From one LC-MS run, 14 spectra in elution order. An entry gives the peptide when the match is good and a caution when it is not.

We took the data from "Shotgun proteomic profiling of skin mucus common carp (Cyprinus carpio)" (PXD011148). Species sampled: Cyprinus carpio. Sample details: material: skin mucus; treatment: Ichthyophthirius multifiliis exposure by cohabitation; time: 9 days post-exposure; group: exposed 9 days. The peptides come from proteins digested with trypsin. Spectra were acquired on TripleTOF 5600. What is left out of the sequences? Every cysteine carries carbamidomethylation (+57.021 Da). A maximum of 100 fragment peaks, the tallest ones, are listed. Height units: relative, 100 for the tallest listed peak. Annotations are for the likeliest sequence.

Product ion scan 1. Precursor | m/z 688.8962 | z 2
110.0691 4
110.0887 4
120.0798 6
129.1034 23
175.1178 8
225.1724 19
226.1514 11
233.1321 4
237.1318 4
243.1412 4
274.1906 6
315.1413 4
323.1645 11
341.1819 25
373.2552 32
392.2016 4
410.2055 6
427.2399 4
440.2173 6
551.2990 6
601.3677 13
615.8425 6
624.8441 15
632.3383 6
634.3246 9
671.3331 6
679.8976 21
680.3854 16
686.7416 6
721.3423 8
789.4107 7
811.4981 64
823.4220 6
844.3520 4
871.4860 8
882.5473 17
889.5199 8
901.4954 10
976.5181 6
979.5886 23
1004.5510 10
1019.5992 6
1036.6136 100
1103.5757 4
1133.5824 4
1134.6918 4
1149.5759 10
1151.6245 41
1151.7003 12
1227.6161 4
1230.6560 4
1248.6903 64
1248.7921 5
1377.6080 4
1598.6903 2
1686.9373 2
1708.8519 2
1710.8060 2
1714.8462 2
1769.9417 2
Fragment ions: 175.1178 y1, 274.1906 y2, 373.2552 y3, 601.3677 y5, 811.4981 y7, 882.5473 y8, 979.5886 y9, 1036.6136 y10, 1151.6245 y11, 1248.6903 y12, 624.8441 y12++, 226.1514 b2, 341.1819 b3, 889.5199 b9, 1004.5510 b10, 1019.5992 y10-NH3, 615.8425 y12-H2O++, 679.8976 p-H2O++, 680.3854 p-NH3++
Hits: {"KPDGPAPIIDVVR": 0.99}
Molecular formula: C62H105N17O18 | Monoisotopic mass: 1375.7823 Da

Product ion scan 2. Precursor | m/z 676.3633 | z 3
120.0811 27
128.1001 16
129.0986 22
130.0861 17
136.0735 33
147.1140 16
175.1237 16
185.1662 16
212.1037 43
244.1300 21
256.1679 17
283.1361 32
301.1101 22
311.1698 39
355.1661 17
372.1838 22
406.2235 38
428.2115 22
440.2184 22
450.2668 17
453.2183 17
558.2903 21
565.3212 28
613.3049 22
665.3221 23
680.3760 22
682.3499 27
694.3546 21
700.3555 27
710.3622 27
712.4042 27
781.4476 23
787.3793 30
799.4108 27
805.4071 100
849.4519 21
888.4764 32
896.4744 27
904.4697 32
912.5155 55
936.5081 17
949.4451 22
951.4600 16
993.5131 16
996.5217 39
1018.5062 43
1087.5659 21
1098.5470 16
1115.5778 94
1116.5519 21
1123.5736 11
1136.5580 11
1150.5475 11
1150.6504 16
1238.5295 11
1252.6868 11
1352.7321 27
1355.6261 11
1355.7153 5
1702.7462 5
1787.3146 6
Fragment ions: 147.1140 y1, 406.2235 y4, 805.4071 y8, 904.4697 y9, 1018.5062 y10, 1115.5778 y11, 558.2903 y11++, 712.4042 b7, 912.5155 b9, 130.0861 y1-NH3, 787.3793 y8-H2O, 1098.5470 y11-NH3, 888.4764 b18-H2O++, 311.1698 int(PNV), 440.2184 int(PNVE)
Hits: {"VKGDVNVSIPNVEGNVATSK": 0.90}
Molecular formula: C86H147N25O31 | Monoisotopic mass: 2026.0695 Da

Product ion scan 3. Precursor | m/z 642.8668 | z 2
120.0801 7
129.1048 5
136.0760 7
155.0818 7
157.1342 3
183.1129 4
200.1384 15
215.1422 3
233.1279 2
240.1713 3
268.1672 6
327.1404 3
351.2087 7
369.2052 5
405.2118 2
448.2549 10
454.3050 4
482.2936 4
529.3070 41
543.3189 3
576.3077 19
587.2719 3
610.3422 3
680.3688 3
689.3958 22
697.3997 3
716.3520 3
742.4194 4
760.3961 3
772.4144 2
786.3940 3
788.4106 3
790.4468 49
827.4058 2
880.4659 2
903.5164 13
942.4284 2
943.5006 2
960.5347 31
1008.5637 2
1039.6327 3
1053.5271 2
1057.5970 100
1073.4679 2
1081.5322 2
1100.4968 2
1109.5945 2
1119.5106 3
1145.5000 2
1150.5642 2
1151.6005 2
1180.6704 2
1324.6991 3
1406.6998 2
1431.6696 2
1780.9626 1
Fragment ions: 448.2549 y4, 576.3077 y5, 689.3958 y6, 790.4468 y7, 903.5164 y8, 960.5347 y9, 1057.5970 y10, 529.3070 y10++, 200.1384 a2, 155.0818 int(PG), 268.1672 int(IPG), 482.2936 int(PGITL)
Hits: {"NIPGITLQSVSR": 0.99}
Molecular formula: C55H97N17O18 | Monoisotopic mass: 1283.7197 Da

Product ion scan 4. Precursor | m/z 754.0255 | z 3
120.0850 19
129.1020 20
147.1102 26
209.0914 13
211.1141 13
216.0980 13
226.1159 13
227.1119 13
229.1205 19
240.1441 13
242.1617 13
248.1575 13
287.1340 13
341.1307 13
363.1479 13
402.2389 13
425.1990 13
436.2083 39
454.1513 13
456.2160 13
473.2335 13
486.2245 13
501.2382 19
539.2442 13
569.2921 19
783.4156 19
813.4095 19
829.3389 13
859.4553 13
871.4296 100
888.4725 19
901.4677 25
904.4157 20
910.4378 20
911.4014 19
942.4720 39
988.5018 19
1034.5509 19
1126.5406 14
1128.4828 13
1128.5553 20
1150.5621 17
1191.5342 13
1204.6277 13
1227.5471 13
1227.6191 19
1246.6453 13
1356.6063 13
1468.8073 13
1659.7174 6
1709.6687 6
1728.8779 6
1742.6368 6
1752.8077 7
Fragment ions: 402.2389 y3, 871.4296 y7, 942.4720 y8, 1227.6191 y11, 216.0980 b2, 904.4157 b9
Hits: {"SQMTGSVNVEVDAAPQEDLNR": 0.90}
Molecular formula: C91H150N28O37S | Monoisotopic mass: 2259.0437 Da

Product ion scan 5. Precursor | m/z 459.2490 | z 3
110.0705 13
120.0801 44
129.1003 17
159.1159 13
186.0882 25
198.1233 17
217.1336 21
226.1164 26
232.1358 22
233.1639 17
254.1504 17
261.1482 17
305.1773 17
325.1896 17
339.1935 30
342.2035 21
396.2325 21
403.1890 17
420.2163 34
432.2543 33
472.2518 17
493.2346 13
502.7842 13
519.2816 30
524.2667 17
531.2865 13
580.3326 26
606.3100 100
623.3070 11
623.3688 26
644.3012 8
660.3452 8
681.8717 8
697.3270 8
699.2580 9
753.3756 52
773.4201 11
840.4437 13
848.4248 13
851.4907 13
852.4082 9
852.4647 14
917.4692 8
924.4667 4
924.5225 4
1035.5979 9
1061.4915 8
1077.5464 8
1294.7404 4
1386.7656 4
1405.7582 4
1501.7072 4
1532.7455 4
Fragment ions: 305.1773 y3, 420.2163 y4, 519.2816 y5, 606.3100 y6, 753.3756 y7, 1077.5464 y10, 186.0882 b2, 403.1890 y4-NH3, 325.1896 int(NIP), 120.0801 imm F
Hits: {"ANIPQVFSVDASK": 0.90}
Molecular formula: C61H98N16O20 | Monoisotopic mass: 1374.7143 Da

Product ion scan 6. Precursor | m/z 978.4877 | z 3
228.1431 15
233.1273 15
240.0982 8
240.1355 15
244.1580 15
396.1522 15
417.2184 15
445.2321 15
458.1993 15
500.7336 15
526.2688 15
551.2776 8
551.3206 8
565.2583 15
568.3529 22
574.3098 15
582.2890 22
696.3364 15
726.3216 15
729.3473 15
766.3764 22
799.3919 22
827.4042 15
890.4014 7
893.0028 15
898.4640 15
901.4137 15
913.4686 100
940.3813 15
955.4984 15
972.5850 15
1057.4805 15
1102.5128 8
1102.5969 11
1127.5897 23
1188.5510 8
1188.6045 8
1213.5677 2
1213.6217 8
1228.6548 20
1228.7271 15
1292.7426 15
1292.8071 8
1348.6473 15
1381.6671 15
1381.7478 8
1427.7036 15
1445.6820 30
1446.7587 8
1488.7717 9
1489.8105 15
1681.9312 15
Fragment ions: 574.3098 y5, 913.4686 y8, 1127.5897 y10, 1228.6548 y11, 1488.7717 y13, 955.4984 b8, 1445.6820 b13, 1213.5677 b11-NH3, 582.2890 int(PQEIN)
Hits: {"IVQTYHVNM(+15.99)AGTNPYTTINPQEINAK": 0.60, "something else": 0.40}

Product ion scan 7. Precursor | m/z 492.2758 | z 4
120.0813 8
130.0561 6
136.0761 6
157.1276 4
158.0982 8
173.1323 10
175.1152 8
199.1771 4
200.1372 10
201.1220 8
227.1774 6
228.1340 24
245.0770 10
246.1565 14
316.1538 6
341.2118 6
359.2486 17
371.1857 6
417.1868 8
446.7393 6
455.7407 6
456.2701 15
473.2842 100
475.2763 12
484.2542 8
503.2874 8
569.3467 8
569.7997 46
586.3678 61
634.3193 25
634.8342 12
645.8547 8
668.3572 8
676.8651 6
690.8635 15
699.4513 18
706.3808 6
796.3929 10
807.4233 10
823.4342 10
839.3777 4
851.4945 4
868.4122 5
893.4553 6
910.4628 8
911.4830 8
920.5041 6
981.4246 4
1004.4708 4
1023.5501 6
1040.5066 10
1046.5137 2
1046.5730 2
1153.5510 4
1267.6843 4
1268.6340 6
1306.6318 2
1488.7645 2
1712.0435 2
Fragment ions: 246.1565 y2, 473.2842 y4, 586.3678 y5, 699.4513 y6, 228.1340 b2, 823.4342 b8, 910.4628 b9, 455.7407 b9++, 1023.5501 b10, 569.7997 b11++, 634.3193 b12++, 690.8635 b13++, 569.3467 y5-NH3, 475.2763 b4-H2O, 893.4553 b9-NH3, 446.7393 b9-H2O++, 200.1372 a2, 201.1220 int(SL), 227.1774 int(II), 245.0770 int(DE)
Hits: {"NIKHSGSVSLDEIINIAR": 0.99}
Molecular formula: C84H144N26O28 | Monoisotopic mass: 1965.0643 Da | Protein's organism: Cyprinus carpio

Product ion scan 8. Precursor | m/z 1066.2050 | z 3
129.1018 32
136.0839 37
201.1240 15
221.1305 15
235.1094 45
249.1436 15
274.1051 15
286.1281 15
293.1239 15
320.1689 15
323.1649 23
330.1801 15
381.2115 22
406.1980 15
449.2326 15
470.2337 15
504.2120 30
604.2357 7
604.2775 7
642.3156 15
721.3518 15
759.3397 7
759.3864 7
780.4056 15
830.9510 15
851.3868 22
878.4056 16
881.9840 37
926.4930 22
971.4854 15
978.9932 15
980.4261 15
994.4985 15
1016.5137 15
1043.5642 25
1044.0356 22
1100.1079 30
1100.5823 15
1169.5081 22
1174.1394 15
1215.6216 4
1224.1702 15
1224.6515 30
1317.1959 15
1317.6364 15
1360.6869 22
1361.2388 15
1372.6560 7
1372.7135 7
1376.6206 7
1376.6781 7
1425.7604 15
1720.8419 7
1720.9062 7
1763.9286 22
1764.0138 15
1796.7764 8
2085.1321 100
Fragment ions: 381.2115 y3, 881.9840 y15++, 2085.1321 y18, 1100.1079 y19++, 1224.1702 y21++, 1317.1959 y23++, 1360.6869 y24++, 235.1094 b2, 851.3868 b8, 129.1018 y1-H2O, 1215.6216 y21-NH3++, 330.1801 b3-H2O, 980.4261 b9-H2O, 274.1051 int(ESG), 406.1980 int(YLE)
Hits: {"AYLESGETFNPPQPTVRPLKTEVCTFSK": 0.90}
Molecular formula: C143H222N36O45S | Monoisotopic mass: 3195.5911 Da

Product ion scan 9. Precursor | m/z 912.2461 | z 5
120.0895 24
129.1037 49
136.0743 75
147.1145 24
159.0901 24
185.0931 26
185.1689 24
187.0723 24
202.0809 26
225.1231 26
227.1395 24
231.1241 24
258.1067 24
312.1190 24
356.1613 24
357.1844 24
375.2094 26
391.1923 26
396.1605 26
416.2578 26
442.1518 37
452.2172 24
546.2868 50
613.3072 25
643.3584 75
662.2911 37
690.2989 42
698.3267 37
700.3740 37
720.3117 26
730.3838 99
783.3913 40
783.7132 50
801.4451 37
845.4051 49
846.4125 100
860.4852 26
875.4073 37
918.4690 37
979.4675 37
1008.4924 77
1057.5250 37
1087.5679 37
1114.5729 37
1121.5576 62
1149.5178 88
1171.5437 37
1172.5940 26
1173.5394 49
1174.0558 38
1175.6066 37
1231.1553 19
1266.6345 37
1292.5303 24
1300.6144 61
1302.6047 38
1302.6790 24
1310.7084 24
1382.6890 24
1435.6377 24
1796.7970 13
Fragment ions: 643.3584 y6, 730.3838 y7, 845.4051 y8, 1008.4924 y9, 1171.5437 y10, 613.3072 b5, 1174.0558 b21++, 357.1844 y7-NH3++, 698.3267 y12-H2O++, 136.0743 imm Y
Hits: {"KHEAFESDLAAHQDRVEQIAAIAQELNELEYYDSPSVNAR": 0.60, "something else": 0.40}

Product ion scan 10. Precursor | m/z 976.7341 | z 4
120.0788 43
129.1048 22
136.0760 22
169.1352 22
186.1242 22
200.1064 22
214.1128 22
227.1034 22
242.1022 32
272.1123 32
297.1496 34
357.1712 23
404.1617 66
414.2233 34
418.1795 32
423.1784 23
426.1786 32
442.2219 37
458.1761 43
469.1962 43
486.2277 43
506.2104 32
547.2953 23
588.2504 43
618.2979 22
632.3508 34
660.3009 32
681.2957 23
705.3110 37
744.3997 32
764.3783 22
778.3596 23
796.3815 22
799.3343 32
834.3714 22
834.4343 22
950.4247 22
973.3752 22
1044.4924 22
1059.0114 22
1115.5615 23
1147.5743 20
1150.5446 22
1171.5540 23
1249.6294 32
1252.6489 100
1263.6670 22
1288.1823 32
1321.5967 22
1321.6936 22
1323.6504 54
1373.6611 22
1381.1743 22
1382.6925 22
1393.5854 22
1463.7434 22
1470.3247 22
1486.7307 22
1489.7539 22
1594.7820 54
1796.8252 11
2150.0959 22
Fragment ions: 1263.6670 y11, 632.3508 y11++, 1463.7434 y13, 1594.7820 y14, 1252.6489 y22++, 1288.1823 y23++, 1381.1743 y25++, 200.1064 b2, 418.1795 b4, 1044.4924 b10, 129.1048 y1-H2O, 1486.7307 y27-NH3++, 458.1761 b5-NH3, 799.3343 b8-NH3, 404.1617 int(QMSG), 136.0760 imm Y
Hits: {"AQMSGQVNVEVDAAPQQDLSKIMAEIRDQYEAVAAK": 0.90}
Molecular formula: C165H271N47O58S2 | Monoisotopic mass: 3902.9143 Da

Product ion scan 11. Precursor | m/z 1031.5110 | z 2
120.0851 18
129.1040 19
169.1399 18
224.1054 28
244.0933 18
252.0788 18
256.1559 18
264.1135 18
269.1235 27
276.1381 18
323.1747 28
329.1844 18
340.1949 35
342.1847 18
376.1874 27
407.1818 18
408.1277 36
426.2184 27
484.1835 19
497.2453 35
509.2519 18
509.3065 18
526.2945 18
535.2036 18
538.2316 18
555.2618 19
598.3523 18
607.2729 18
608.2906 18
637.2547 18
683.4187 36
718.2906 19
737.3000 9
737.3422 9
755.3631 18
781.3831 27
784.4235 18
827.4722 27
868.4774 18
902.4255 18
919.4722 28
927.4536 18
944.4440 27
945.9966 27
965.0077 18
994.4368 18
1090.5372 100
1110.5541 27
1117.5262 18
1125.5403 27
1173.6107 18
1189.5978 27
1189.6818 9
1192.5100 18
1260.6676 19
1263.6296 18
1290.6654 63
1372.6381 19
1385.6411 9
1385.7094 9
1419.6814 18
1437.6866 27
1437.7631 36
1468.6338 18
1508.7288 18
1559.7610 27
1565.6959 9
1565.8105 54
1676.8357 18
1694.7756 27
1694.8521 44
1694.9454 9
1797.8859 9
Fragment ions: 683.4187 y5, 1090.5372 y8, 1189.5978 y9, 1290.6654 y10, 1437.7631 y11, 1565.8105 y13, 1694.8521 y14, 945.9966 y16++, 269.1235 b3, 497.2453 b5, 129.1040 y1-H2O, 1676.8357 y14-H2O, 607.2729 b7-H2O, 1117.5262 b11-H2O, 276.1381 int(GAF), 376.1874 int(DFL)
Hits: {"NGPVEGAFTVYEDFLLYK": 0.90}
Molecular formula: C98H140N20O29 | Monoisotopic mass: 2061.0095 Da

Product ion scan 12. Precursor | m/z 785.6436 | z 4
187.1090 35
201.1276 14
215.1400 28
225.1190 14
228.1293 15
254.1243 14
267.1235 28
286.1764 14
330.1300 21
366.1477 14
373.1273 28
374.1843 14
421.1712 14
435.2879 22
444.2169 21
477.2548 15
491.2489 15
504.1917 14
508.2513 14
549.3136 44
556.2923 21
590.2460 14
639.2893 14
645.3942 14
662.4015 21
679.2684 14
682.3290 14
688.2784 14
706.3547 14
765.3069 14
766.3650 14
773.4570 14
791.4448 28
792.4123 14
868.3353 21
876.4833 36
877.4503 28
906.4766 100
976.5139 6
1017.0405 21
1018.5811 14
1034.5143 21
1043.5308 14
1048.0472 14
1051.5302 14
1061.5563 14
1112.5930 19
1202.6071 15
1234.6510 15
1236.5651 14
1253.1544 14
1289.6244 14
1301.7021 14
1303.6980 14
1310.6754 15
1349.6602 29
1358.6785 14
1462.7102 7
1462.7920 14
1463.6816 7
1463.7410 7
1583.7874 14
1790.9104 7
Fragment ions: 549.3136 y4, 662.4015 y5, 791.4448 y6, 906.4766 y7, 1034.5143 y8, 1234.6510 y10, 1017.0405 y17++, 1253.1544 y21++, 330.1300 b3, 1236.5651 b11, 1349.6602 b12, 1790.9104 b16, 766.3650 b14-H2O++, 187.1090 a2, 366.1477 int(AYM), 421.1712 int(DAAY)
Hits: {"DVDAAYMNKVELEAKLDSLQDEINFLR": 0.90}
Molecular formula: C137H219N35O47S | Monoisotopic mass: 3138.5543 Da

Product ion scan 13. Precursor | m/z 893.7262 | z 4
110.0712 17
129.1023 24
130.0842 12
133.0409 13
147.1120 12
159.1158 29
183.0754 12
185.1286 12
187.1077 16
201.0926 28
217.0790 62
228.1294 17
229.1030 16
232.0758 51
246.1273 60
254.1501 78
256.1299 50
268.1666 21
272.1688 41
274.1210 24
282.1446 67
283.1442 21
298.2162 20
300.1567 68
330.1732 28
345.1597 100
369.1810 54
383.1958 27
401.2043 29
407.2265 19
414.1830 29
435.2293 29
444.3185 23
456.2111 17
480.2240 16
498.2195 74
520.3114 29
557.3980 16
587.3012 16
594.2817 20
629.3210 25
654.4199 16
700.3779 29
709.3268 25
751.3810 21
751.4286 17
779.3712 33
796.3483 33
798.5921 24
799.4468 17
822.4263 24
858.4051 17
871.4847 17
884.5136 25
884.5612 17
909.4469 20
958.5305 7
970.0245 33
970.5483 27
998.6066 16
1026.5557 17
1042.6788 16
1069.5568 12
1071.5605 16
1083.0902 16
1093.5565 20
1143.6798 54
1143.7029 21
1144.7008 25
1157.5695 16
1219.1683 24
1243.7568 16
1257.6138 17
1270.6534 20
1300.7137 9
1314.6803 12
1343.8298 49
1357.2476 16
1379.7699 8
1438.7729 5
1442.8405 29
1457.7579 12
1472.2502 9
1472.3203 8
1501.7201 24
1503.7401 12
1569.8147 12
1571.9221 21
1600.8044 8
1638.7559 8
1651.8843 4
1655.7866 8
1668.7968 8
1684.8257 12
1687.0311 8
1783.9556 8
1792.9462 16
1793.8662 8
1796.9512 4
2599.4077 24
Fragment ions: 147.1120 y1, 444.3185 y4, 557.3980 y5, 798.5921 y7, 1143.7029 y10, 1343.8298 y12, 1571.9221 y14, 970.0245 y17++, 1026.5557 y18++, 1083.0902 y19++, 2599.4077 y23, 1472.3203 y26++, 300.1567 b3, 629.3210 b6, 129.1023 y1-H2O, 130.0842 y1-NH3, 1783.9556 y16-H2O, 183.0754 b2-H2O, 282.1446 b3-H2O, 369.1810 b4-H2O, 498.2195 b5-H2O, 345.1597 int(LAC), 401.2043 int(SELA), 110.0712 imm H, 1144.7008 y10 isotope
Hits: {"(+42.01)-ASVSELACIYSALILHDDEVTVTEDKLLALIK": 0.90}
Molecular formula: C159H263N37O53S | Monoisotopic mass: 3570.8743 Da | Protein's organism: Cyprinus carpio

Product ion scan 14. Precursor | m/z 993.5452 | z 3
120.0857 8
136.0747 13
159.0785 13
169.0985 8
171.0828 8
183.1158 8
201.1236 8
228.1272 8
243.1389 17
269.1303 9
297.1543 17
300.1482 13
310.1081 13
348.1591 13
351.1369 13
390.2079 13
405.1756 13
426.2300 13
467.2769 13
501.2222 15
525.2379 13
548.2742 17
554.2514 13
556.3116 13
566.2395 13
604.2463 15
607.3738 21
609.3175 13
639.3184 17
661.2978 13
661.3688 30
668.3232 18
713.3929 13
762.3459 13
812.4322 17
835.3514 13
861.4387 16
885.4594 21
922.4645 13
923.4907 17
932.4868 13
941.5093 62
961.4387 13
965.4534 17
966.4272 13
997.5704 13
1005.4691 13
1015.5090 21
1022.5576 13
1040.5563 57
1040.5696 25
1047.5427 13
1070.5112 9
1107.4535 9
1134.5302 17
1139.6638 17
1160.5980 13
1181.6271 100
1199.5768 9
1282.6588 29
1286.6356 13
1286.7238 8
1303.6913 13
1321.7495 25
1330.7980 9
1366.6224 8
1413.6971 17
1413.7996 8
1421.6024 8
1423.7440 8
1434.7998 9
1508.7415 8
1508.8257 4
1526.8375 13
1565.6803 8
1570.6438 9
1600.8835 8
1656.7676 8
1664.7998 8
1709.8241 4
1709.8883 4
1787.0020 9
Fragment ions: 607.3738 y5, 885.4594 y7, 1181.6271 y10, 1282.6588 y11, 1413.6971 y12, 812.4322 b8, 941.5093 b9, 1040.5563 b10, 1303.6913 b24++, 1709.8883 y15-NH3, 923.4907 b9-H2O, 1022.5576 b10-H2O, 1321.7495 b13-H2O, 661.3688 b13-H2O++, 1434.7998 b14-H2O, 297.1543 int(PAQ), 136.0747 imm Y
Hits: {"AALKGELEEVVLSLLMTPAQYDSFLLK": 0.90}
Molecular formula: C137H224N30O41S | Monoisotopic mass: 2977.6086 Da